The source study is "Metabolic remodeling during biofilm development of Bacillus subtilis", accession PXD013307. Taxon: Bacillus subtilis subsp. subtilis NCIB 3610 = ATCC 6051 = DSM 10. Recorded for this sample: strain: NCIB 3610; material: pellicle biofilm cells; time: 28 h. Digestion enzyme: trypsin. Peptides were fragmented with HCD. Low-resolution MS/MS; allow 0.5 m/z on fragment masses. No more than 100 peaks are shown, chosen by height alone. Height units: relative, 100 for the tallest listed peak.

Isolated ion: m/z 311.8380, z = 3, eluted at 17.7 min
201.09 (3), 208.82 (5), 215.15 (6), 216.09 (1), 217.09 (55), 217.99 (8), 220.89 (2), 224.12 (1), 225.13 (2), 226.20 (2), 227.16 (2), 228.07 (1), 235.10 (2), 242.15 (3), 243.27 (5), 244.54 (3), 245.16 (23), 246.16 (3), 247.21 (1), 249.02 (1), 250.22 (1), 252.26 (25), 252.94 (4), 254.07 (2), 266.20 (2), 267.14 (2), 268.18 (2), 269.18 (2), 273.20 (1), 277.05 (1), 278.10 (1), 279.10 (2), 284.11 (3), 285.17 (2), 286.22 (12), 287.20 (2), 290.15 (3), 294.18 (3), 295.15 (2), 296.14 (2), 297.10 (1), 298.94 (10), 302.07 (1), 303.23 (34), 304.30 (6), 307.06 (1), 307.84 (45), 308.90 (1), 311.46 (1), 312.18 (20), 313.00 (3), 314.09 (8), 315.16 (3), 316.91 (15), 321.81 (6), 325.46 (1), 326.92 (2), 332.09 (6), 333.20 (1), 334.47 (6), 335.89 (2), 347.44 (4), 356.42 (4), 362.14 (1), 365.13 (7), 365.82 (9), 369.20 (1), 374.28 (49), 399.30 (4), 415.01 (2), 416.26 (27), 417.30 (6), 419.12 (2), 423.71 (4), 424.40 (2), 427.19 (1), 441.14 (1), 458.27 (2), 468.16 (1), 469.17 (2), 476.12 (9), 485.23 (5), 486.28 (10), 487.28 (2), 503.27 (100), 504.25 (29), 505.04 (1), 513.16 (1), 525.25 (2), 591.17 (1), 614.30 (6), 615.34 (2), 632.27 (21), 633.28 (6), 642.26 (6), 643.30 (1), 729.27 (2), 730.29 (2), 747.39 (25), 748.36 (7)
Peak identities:
303.23: y2 +KR
416.26: y3 +L
503.27: y4 +S
252.26: y4(2+)
632.27: y5 +E
316.91: y5(2+)
747.39: y6 +D
374.28: y6(2+)
423.71: y7(2+) +V
286.22: y2-17
486.28: y4-17
284.11: b3-18
417.30: y3 isotope
487.28: y4-17 isotope
504.25: y4 isotope
633.28: y5 isotope
748.36: y6 isotope
Proposed peptide: SVDESLKR
How sure: 99%
Elemental formula: C38H68N12O15
Monoisotopic mass: 932.4927 Da
Mass error: -0.6 ppm
Explained intensity: 50%
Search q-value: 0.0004
Protein: Aldo-keto reductase IolS (iolS, P46336)
Protein's organism: Bacillus subtilis